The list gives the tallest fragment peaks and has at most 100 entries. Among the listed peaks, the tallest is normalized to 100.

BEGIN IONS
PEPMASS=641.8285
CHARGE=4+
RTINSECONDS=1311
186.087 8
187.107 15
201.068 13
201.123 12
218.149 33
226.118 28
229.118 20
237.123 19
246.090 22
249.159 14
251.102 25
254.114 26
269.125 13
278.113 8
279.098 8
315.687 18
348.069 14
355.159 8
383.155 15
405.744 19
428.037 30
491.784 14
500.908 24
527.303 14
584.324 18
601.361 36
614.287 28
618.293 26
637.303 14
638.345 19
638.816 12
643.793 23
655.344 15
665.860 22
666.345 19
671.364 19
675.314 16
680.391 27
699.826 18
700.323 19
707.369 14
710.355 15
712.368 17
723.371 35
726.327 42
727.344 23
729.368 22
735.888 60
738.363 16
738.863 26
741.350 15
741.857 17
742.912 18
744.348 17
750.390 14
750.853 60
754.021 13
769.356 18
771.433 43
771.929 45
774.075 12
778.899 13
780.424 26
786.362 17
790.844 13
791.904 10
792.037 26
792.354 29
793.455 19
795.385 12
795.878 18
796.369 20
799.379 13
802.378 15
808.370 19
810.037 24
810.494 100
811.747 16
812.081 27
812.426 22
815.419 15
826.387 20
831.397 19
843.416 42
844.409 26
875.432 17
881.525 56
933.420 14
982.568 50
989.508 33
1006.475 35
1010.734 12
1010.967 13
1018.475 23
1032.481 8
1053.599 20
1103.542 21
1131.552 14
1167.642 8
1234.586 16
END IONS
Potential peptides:
1. MNASRPSVYLDYNATAPLRPEAK (99%)
Mods: none
Elemental formula: C112H178N32O35S
Theoretical neutral mass: 2563.2853 Da
Share of listed intensity explained: 31%
Cleavages seen: 13 of 22
Protein: Cysteine desulfurase (CCNA_01941, A0A0H3CAQ6)
Fragment annotation:
218.149	y2+
810.494	y7+
405.744	y7++
881.525	y8+
982.568	y9+
491.784	y9++
1053.599	y10+
527.303	y10++
1167.642	y11+
584.324	y11++
665.860	y12++
723.371	y13++
811.747	y22+++
246.090	b2+
744.348	b7+
843.416	b8+
1006.475	b9+
1234.586	b11+
201.123	y2-NH3+
793.455	y7-NH3+
726.327	b7-H2O+
826.387	b8-NH3+
815.419	a8+
812.081	y22+++ M+1

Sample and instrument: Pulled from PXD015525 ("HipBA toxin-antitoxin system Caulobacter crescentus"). The sample originates from Caulobacter vibrioides NA1000. The study examines three hipBA toxin-antitoxin modules in Caulobacter crescentus and their role in antibiotic persistence and phosphorylation of aminoacyl-tRNA synthetases. These runs are an initial phosphoproteome of unstressed wild-type NA1000 in exponential growth, analysed as strong cation exchange fractions enriched for phosphopeptides. Recorded for this sample: strain: NA1000; material: cells; genotype: wild type; time: exponential phase; medium: PYE; extract: SCX fraction, IMAC phosphopeptide enrichment. The sample was digested using trypsin. Run on Q Exactive, fragmented with HCD.